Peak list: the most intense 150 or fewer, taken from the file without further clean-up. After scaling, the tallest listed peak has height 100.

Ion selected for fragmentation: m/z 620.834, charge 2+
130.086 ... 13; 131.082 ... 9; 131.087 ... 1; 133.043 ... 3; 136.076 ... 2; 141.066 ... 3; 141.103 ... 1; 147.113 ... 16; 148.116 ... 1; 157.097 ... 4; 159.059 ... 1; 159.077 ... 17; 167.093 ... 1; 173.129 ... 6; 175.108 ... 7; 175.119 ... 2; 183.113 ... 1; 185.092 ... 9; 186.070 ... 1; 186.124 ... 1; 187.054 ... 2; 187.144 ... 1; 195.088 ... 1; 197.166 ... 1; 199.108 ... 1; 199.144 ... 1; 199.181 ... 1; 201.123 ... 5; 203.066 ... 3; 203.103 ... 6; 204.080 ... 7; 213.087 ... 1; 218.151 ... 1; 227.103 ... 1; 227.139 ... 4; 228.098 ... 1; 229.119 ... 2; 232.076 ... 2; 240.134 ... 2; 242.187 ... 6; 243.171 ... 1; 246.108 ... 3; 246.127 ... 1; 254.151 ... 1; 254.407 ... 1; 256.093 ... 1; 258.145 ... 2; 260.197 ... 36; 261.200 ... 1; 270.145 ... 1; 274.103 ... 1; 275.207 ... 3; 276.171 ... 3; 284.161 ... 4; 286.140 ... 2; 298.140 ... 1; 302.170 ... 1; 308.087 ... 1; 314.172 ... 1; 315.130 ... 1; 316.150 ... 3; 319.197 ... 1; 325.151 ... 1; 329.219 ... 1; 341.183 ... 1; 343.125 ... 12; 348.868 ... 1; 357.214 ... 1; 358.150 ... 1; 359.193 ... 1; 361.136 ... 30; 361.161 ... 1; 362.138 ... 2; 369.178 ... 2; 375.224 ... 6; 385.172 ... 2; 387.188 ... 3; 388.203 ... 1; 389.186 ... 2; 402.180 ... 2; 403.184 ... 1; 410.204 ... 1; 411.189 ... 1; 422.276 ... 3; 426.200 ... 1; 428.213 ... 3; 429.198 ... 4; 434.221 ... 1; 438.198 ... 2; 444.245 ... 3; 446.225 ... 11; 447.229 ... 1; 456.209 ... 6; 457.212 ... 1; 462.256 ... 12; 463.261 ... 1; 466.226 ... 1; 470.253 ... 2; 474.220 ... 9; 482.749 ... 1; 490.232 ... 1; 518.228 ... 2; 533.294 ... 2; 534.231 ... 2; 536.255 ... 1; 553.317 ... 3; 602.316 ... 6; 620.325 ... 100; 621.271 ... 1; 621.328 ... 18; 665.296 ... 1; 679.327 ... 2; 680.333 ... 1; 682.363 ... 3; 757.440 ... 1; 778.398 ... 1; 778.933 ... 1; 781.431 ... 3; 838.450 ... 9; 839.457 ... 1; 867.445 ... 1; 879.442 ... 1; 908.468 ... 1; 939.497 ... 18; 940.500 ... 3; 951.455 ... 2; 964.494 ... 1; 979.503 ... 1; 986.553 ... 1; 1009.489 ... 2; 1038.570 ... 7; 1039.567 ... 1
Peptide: TTVTGVEMFKK
Match confidence: confident, 99%
Mods: none
Chemical formula: C55H93N13O17S
Monoisotopic mass: 1239.6533 Da
Precursor neutral mass: 1239.653 Da
Residues whose order the peaks leave open: none
Identified fragments: 147.113 y_1, 275.207 y_2, 422.276 y_3, 553.317 y_4, 682.363 y_5, 781.431 y_6, 838.450 y_7, 939.497 y_8, 470.253 y_8++, 1038.570 y_9, 203.103 b_2, 302.170 b_3, 130.086 y_1-NH3, 185.092 b_2-H2O, 284.161 b_3-H2O, 175.108 a_2, 240.134 internal VTG-H2O, 258.145 internal VTG, 286.140 internal GVE, 357.214 internal VTGV, 359.193 internal TVTG, 387.188 internal TGVE, 536.255 internal EMFK, 148.116 y_1 isotope, 839.457 y_7 isotope, 940.500 y_8 isotope, 1039.567 y_9 isotope

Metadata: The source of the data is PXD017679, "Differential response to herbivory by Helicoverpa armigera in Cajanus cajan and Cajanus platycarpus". The sample was prepared from Cajanus cajan. Recorded for this sample: material: leaf. Digested with trypsin. Data were collected on Q Exactive HF.